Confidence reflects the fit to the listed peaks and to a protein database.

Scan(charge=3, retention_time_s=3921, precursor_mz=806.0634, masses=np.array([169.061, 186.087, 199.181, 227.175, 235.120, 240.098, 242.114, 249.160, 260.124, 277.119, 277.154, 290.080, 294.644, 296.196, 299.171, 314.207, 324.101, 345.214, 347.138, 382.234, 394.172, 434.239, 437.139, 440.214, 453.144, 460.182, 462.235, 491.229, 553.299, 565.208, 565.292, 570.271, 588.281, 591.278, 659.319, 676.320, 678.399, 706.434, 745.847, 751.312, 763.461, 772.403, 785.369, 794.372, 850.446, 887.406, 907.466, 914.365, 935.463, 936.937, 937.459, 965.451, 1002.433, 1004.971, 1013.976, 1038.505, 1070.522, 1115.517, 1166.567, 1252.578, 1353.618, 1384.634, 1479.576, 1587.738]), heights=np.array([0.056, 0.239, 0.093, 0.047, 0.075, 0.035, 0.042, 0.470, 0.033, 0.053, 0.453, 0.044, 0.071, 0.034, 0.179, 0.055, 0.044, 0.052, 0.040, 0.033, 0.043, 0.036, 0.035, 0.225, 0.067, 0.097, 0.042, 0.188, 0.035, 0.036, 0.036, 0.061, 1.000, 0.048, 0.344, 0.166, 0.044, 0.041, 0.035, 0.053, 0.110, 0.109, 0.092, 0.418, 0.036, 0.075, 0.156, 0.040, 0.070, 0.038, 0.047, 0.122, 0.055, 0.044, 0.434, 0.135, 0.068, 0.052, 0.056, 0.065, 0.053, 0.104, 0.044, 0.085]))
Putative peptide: YILPGGIDPHTHLDFEFMGTR, confident
Elemental formula: C111H162N28O31S
Monoisotopic mass: 2415.1682 Da
Mass error: +0.1 ppm
Matched intensity: 40%
Protein match: dihydropyrimidinase (PSYICH_LOCUS6754, A0A9P0CP27)
Species: Psylliodes chrysocephalus
Order not fixed by the main ion series: Y1-I2, G6-D8, F15-R21
Peaks accounted for:
a2: 249.160
b2: 277.154
int(PGGID): 440.214
y18(3+): 676.320
y12(2+): 745.847
y13-H2O(2+): 785.369
y13(2+): 794.372
y7: 887.406
y16(2+): 936.937
y17(2+): 965.451
y8: 1002.433
y18-H2O(2+): 1004.971
y18(2+): 1013.976
y19(2+): 1070.522
y9: 1115.517
y10: 1252.578
y11: 1353.618
y13: 1587.738
Looks chimeric with: GQLYC[Carbamidomethyl]EYC[Carbamidomethyl]FEQYLAPPC[Carbamidomethyl]SK [z=3] - b2 186.087, b3 299.171, y3 394.172, b4 462.235, y4 491.229, y5 588.281, y6 659.319, b6 751.312, y7 772.403, b7 914.365, y8 935.463

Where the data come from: The sample originates from Psylliodes chrysocephalus. The study asks whether the microRNA pathway regulates obligatory summer dormancy (aestivation) in the cabbage stem flea beetle. Female adults fed dsRNA against Dicer-1 and Drosha, or control dsRNA against GFP, were sampled before aestivation (5 days) and during aestivation (15 days), with controls also at 30 days. Whole-body proteomes were compared by label-free quantification. Recorded for this sample: material: whole body, adult females (pool of 4). enzyme=trypsin. Instrument: Q Exactive (fragmentation by HCD).